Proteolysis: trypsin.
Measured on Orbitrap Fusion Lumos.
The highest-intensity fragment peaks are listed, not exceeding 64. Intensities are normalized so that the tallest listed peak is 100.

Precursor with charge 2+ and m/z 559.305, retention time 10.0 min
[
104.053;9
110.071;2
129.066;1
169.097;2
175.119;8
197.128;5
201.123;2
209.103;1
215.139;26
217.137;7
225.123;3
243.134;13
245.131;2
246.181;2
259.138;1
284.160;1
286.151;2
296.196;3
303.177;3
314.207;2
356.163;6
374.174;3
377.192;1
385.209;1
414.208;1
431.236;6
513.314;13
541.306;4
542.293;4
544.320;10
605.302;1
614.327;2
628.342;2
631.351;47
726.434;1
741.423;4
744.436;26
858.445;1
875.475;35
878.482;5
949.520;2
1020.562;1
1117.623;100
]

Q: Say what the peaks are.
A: 175.119 = y1, 303.177 = y2, 431.236 = y3, 544.320 = y4, 631.351 = y5, 744.436 = y6, 875.475 = y7, 243.134 = b2, 374.174 = b3, 286.151 = y2-17, 414.208 = y3-17, 614.327 = y5-17, 858.445 = y7-17, 225.123 = b2-18, 356.163 = b3-18, 215.139 = a2, 201.123 = internal-LS, 217.137 = internal-IM-28, 245.131 = internal-IM, 296.196 = internal-LSL-18, 314.207 = internal-LSL, 104.053 = Imm-M

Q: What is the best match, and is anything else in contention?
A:
  EIMLSLQQR (prob. 0.99)

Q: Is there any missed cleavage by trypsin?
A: No.

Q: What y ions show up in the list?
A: y1, y2, y3, y4, y5, y6 and y7.

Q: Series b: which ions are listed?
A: b2 and b3.

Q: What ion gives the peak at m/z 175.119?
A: m/z 175.119 is labelled y1, which refers to the last residue (R), charge 1+.